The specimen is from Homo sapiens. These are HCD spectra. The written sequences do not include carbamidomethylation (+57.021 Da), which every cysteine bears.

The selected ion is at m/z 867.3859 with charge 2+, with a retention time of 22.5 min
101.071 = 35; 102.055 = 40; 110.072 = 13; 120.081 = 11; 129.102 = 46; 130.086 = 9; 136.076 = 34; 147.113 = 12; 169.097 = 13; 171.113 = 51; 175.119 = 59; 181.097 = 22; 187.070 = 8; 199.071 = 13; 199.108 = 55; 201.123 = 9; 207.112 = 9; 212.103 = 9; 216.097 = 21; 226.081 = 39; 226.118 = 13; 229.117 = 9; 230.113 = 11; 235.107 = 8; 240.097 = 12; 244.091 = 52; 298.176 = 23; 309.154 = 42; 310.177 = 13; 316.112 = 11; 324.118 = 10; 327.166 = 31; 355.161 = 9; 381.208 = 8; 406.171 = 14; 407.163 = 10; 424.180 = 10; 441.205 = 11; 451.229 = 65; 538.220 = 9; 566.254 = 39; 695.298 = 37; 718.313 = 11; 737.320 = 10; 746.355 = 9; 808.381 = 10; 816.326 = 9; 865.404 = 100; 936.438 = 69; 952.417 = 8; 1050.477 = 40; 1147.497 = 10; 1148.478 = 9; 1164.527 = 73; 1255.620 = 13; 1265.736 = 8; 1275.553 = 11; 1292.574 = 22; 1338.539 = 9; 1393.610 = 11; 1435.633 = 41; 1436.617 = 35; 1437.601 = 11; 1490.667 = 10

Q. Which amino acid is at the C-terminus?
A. Arginine (R)

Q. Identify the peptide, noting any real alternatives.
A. ENPTQNNAGLEDFER - 99%

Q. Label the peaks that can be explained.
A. [(101.071, "Q immonium"), (102.055, "a1"), (120.081, "F immonium"), (171.113, "int(GL)"), (175.119, "y1"), (181.097, "int(PT-H2O)"), (199.108, "int(PT)"), (212.103, "int(NP)"), (216.097, "a2"), (226.081, "b2-H2O"), (230.113, "int(TQ)"), (244.091, "b2"), (309.154, "int(PTQ-H2O)"), (324.118, "b3-NH3"), (327.166, "int(PTQ)"), (424.180, "b4-H2O"), (441.205, "int(NPTQ)"), (451.229, "y3"), (566.254, "y4"), (695.298, "y5"), (737.320, "y13-NH3²⁺"), (808.381, "y6"), (865.404, "y7"), (936.438, "y8"), (1050.477, "y9"), (1147.497, "y10-NH3"), (1164.527, "y10"), (1275.553, "y11-NH3"), (1292.574, "y11"), (1393.610, "y12"), (1490.667, "y13")]

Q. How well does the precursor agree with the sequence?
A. Error in ppm: -4.6 (calculated m/z 867.3899).

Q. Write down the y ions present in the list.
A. y1, y3, y4, y5, y6, y7, y8, y9, y10, y11, y12 and y13.